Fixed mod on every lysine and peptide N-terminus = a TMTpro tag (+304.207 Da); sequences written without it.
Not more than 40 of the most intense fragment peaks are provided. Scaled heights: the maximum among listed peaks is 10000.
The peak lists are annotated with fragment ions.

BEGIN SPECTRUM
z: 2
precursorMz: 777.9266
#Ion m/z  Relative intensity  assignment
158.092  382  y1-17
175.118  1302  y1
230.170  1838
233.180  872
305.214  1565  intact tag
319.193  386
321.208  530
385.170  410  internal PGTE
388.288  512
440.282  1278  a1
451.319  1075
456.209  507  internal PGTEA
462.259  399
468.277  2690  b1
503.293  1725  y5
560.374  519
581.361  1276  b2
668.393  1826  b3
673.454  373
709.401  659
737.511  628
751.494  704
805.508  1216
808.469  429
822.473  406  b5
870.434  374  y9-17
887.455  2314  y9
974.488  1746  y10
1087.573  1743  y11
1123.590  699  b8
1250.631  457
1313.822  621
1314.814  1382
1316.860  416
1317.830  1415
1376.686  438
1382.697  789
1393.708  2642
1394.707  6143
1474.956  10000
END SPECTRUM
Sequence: YISPGTEAISGR (prob. 99%)
Calculated mass: 1553.8374 Da; Protein: Laminin subunit alpha-3 (Lama3, Q61789); Measured neutral mass: 1553.839 Da; Order taken from the database: P4-G5, T6-E7, I9-G11

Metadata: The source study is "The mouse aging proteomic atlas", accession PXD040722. Organism of origin: Mus musculus. Sample details: strain: C57BL/6J; genotype: wild type; mixed in run: ages 6, 15, 24 and 30 months. Digestion protease: trypsin. Source instrument: Orbitrap Fusion Lumos.